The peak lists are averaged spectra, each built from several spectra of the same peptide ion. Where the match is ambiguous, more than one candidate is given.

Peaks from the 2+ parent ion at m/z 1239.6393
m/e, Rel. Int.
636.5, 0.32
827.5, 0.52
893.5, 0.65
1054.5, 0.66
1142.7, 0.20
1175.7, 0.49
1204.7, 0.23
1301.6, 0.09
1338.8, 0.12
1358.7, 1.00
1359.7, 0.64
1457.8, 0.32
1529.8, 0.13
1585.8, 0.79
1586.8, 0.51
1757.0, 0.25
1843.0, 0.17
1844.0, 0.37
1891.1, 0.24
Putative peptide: (itraq8)-FALSGIGAVGC(cam)SPNALAGSPDGR, 90%
PTMs: an iTRAQ 8-plex tag on the N-terminus and carbamidomethylation on C11; Molecular formula: C99[13C]7H172N31[15N]O34S; Theoretical neutral mass: 2477.2640 Da; Matched intensity: 70%; Cleavages seen: 7 of 22; From protein: GDSL esterase/lipase At1g29670 (At1g29670, Q9C7N4); Species: Arabidopsis thaliana; Order not shown by the fragments: F1-L3, S4-I6, G7-A8, C11-S12, P13-A17, G18-R23
Matched peaks:
1054.5 y11
1301.6 y13
1358.7 y14
1457.8 y15
1585.8 y17
1843.0 y20
636.5 b3
893.5 b6
1891.1 b17
1359.7 y14 iso1
1586.8 y17 iso1

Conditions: The sample comes from Arabidopsis thaliana. The fragments were produced by CID. Fragment masses are of low resolution, good to about 0.5 m/z.